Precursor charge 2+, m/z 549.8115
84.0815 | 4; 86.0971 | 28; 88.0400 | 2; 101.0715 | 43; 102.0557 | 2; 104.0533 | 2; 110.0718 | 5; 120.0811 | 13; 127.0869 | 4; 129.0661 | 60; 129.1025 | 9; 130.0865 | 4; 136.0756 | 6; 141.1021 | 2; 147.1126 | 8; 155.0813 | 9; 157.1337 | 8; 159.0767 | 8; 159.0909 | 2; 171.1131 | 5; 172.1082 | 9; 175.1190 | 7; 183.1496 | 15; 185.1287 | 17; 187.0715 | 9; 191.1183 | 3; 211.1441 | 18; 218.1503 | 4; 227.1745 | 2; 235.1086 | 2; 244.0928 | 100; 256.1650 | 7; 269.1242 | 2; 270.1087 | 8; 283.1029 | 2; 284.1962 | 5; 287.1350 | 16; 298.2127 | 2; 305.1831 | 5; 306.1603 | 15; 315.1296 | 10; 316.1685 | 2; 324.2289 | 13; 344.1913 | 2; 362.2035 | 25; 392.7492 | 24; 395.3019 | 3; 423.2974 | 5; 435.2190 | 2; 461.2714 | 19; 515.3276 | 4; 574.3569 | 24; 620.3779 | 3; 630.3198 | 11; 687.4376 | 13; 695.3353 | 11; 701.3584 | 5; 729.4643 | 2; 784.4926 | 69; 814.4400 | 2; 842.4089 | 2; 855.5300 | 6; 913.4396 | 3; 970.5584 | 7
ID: GADAPLLVGSAK
Certainty: 99%
Molecular formula: C48H83N13O16
Calculated monoisotopic mass: 1097.6081 Da
Backbone bonds with an ion: 10 of 11
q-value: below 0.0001
Protein match: Polyketide synthase (MXAN_4292, Q1D4F6)
Residues: 362-373
Organism: Myxococcus xanthus
Precursor neutral mass: 1097.608 Da
Order not shown by the fragments: G1-A2
Fragment assignments: 147.1126 = y1, 218.1503 = y2, 305.1831 = y3, 362.2035 = y4, 461.2714 = y5, 574.3569 = y6, 687.4376 = y7, 784.4926 = y8, 392.7492 = y8 2+, 855.5300 = y9, 970.5584 = y10, 129.0661 = b2, 244.0928 = b3, 315.1296 = b4, 129.1025 = y1-H2O, 130.0865 = y1-NH3, 344.1913 = y4-H2O, 101.0715 = a2, 287.1350 = a4, 159.0767 = internal-SA, 183.1496 = internal-PL-CO, 187.0715 = internal-AD, 211.1441 = internal-PL, 227.1745 = internal-LL, 324.2289 = internal-PLL, 423.2974 = internal-PLLV, 84.0815 = immonium K-NH3, 86.0971 = immonium L/I, 88.0400 = immonium D

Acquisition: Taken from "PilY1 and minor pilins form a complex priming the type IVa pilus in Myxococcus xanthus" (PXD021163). The sample was prepared from Myxococcus xanthus DK 1622. Sample details: strain: DK1622 derivative. Digest: trypsin. Spectra from Q Exactive.